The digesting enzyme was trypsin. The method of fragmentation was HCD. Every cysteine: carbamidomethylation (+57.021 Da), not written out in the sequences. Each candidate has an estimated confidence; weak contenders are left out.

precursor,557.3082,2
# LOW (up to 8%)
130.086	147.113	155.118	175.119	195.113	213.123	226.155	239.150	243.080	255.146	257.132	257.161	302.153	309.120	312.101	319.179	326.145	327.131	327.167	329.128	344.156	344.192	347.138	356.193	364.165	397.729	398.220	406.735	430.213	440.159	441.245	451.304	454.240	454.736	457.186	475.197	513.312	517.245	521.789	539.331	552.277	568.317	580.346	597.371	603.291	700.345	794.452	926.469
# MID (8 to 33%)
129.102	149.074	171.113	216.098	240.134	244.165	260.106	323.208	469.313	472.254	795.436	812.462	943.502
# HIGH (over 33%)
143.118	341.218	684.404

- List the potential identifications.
  AVMQSQKPPK
ID confidence: 99%

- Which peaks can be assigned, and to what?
  y3 = 341.218 | a2 = 143.118 | y6 = 684.404 | b2 = 171.113 | y2 = 244.165 | y8 = 943.502 | internal MQ = 260.106 | y7 = 812.462 | y1-H2O = 129.102 | y8²⁺ = 472.254 | y7-NH3 = 795.436 | y4 = 469.313 | y3-H2O = 323.208 | internal QS = 216.098 | y7-H2O²⁺ = 397.729 | internal SQK = 344.192 | internal MQSQ = 475.197 | y7-NH3²⁺ = 398.220 | y1 = 147.113 | b3 = 302.153 | y7²⁺ = 406.735 | y2-H2O = 226.155 | y5 = 597.371 | internal MQS = 347.138 | internal SQKP = 441.245 | internal QK = 257.161 | y7-H2O = 794.452 | internal QSQ-H2O = 326.145 | internal QSQ = 344.156 | y8-NH3 = 926.469 | b5 = 517.245 | internal PP = 195.113 | y9²⁺ = 521.789 | y5-NH3 = 580.346 | b4 = 430.213 | internal MQS-H2O = 329.128 | y1-NH3 = 130.086 | y4-H2O = 451.304

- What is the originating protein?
  Structural maintenance of chromosomes protein 6 (SMC6, Q96SB8), residues 622 to 631.